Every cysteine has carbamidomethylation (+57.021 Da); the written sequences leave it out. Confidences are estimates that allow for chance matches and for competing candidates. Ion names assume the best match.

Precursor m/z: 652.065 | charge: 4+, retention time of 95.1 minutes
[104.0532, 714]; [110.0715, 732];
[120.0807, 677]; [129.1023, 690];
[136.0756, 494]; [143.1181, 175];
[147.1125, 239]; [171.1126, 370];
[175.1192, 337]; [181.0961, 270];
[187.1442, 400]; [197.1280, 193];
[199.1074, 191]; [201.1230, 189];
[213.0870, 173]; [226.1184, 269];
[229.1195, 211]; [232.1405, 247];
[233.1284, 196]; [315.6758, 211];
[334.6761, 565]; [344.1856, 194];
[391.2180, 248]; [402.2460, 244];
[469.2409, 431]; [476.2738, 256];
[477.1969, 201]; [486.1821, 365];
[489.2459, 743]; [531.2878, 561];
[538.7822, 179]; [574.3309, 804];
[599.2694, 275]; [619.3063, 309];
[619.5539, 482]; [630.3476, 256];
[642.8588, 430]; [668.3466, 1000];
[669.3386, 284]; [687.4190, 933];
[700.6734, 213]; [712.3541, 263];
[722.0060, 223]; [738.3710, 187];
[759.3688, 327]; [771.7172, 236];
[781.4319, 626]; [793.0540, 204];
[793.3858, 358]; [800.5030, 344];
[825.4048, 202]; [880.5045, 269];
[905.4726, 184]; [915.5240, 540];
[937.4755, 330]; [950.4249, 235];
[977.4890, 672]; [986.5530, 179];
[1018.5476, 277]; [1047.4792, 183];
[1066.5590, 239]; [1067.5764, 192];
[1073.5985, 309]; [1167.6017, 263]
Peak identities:
y1 175.1192
y3 402.2460
y4 531.2878
y5 668.3466
y5++ 334.6761
y6 781.4319
y6++ 391.2180
y7 880.5045
y8++ 476.2738
y9 1066.5590
y10 1167.6017
b9 1047.4792
b2-CH4SO 181.0961
internal PYTD 477.1969
M immonium 104.0532
H immonium 110.0715
Y immonium 136.0756
ID: M[Oxidation]PTLEDRTSMPYTDAVIHEVQR
Assignment confidence: 0.80
Lower-ranked matches: MPTLEDRTSM[Oxidation]PYTDAVIHEVQR (0.10)
Localization is not certain.
From protein: Cytochrome P450 2F2 (Cyp2f2, P33267) | Residues: 337-358 | Observed mass: 2604.231 Da

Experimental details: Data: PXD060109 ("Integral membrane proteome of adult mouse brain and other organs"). Sampled organism(s): Mus musculus. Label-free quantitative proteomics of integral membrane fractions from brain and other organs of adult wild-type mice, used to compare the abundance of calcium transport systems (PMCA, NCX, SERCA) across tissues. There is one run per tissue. Sample details: genotype: wild type; material: lung; extract: integral membrane fraction (carbonate-extracted); time: adult. Protease for the digest: trypsin.